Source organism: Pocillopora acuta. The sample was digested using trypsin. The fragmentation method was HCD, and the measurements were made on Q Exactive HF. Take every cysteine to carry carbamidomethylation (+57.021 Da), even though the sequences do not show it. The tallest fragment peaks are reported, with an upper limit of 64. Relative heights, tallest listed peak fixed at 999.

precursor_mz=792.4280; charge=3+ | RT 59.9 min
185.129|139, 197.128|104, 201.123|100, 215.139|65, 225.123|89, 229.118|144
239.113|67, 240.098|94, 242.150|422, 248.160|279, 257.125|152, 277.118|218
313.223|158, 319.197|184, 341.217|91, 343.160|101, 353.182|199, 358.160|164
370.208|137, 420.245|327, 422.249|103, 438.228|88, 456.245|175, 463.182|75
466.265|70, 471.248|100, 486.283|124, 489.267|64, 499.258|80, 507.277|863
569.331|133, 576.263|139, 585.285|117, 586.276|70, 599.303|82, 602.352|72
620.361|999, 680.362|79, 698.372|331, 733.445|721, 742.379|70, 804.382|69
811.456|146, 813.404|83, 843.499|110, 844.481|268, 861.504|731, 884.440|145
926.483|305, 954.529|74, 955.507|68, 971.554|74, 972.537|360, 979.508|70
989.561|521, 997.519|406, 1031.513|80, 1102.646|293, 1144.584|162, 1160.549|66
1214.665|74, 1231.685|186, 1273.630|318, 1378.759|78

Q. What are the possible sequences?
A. LAGVDLEIDAFELQQILSTATK (prob. 0.99)

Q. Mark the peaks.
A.
620.361: y6
507.277: y5
861.504: y8
733.445: y7
989.561: y9
242.150: b3
997.519: b10
972.537: y9-NH3
698.372: b7
420.245: y4
1273.630: b12
926.483: b9
1102.646: y10
248.160: y2
844.481: y8-NH3
277.118: internal FE
1231.685: y11
319.197: y3
456.245: b5
358.160: internal DLE
1144.584: b11
313.223: a4
257.125: internal QQ
811.456: b8
229.118: internal DL
185.129: b2
370.208: internal LQQ
569.331: b6
486.283: y9-H2O^2
843.499: y8-H2O
422.249: y8-H2O^2
343.160: internal AGVD
201.123: internal LS
471.248: internal DLEI
341.217: b4
680.362: b7-H2O
1378.759: y12
463.182: internal DAFE
971.554: y9-H2O
1214.665: y11-NH3
602.352: y6-H2O
979.508: b10-H2O
489.267: y5-H2O

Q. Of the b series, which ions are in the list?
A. b2, b3, b4, b5, b6, b7, b8, b9, b10, b11 and b12.